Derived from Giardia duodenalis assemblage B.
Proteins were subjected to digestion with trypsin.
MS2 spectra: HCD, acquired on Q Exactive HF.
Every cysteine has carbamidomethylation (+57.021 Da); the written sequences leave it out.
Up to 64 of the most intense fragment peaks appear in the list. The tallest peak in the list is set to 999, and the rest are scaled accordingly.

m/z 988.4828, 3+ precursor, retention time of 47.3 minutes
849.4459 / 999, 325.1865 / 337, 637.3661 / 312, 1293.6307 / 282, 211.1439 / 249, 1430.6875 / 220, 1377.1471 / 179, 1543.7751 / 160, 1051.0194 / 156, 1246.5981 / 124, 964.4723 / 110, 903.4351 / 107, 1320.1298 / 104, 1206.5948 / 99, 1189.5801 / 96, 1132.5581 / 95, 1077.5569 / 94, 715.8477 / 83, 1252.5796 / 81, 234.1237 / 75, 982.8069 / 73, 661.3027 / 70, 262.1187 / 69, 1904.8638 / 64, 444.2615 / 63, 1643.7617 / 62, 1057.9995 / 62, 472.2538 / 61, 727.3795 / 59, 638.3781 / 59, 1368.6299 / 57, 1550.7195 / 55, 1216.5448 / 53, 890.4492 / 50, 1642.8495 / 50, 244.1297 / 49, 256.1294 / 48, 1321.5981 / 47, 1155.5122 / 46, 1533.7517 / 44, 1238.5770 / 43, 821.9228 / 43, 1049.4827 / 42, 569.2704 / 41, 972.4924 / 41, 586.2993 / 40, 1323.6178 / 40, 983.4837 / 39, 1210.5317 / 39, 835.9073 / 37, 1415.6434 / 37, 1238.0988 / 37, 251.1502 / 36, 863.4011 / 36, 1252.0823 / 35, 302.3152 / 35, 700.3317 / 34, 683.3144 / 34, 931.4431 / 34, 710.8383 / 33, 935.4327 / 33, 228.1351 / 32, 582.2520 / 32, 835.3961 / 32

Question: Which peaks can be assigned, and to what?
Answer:
- 211.14: b2
- 228.14: internal-IN
- 234.12: internal-NF-CO
- 251.15: internal-LH
- 262.12: internal-NF
- 325.19: b3
- 444.26: a4
- 472.25: b4
- 569.27: b5-NH3
- 586.30: b5
- 637.37: y5
- 661.30: b11 2+
- 683.31: b6-NH3
- 700.33: b6
- 710.84: b12 2+
- 715.85: y12 2+
- 821.92: y14 2+
- 835.91: b14 2+
- 849.45: y7
- 863.40: b7
- 890.45: y15 2+
- 935.43: b16-NH3 2+
- 964.47: y8
- 982.81: p-NH3 3+
- 1049.48: b18-NH3 2+
- 1051.02: y18 2+
- 1058.00: b18 2+
- 1077.56: y9
- 1132.56: y19 2+
- 1155.51: b20-NH3 2+
- 1189.58: y20 2+
- 1206.59: y10
- 1238.10: y21-NH3 2+
- 1246.60: y21 2+
- 1293.63: y11
- 1320.13: y22 2+
- 1321.60: b11
- 1368.63: y23-NH3 2+
- 1377.15: y23 2+
- 1430.69: y12
- 1533.75: b13
- 1543.78: y13
- 1642.85: y14

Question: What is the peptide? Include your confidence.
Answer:
  PINFNNYGTYHVLHSELDPDSYVLR (secure)

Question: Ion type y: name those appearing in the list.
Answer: y5, y7, y8, y9, y10, y11, y12, y13, y14, y15, y18, y19, y20, y21, y22 and y23.